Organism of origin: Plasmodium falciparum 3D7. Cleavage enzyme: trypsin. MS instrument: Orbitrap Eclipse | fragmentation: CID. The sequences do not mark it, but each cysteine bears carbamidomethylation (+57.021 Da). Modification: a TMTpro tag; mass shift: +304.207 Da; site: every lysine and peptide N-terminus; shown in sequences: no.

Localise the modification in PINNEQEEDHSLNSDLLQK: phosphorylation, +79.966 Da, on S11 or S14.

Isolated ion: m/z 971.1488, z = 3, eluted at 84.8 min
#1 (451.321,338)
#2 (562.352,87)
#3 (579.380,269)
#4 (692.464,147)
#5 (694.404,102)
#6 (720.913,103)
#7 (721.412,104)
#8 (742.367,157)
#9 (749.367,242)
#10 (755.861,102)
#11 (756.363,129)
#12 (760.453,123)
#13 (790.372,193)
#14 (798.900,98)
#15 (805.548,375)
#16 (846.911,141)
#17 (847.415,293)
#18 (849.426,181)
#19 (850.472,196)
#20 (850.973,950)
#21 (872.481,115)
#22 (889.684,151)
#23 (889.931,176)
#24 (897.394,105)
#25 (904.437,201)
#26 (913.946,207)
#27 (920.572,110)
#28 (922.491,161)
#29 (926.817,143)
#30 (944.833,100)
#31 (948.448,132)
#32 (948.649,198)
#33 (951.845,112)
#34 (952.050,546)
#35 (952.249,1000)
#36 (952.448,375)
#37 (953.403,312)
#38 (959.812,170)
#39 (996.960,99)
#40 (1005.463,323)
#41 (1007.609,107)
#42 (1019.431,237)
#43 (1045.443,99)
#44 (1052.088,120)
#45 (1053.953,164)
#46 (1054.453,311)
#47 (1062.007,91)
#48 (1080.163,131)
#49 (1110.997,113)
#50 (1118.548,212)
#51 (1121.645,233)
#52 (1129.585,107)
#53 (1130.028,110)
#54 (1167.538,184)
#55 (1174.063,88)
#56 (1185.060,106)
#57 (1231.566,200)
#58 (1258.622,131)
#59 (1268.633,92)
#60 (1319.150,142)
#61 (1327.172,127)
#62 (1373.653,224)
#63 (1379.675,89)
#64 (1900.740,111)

Site assignment: S11 (PINNEQEEDHS[Phospho]LNSDLLQK). Modification at S11 explains y6 at 1007.609 and y7 at 1121.645; modification at S14 does not.

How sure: very high, 99%
Labelled peaks: 451.321 (y1) | 579.380 (y2) | 692.464 (y3) | 805.548 (y4) | 920.572 (y5) | 1007.609 (y6) | 1121.645 (y7) | 872.481 (b5) | 1129.585 (b7) | 1258.622 (b8) | 1373.653 (b9) | 755.861 (b10^2) | 1053.953 (b15^2) | 562.352 (y2-NH3) | 720.913 (y10-H3PO4^2) | 790.372 (b11-H3PO4^2) | 846.911 (b12-H3PO4^2) | 1045.443 (b15-NH3^2) | 721.412 (y10-H3PO4^2 isotope) | 756.363 (b10^2 isotope) | 1054.453 (b15^2 isotope)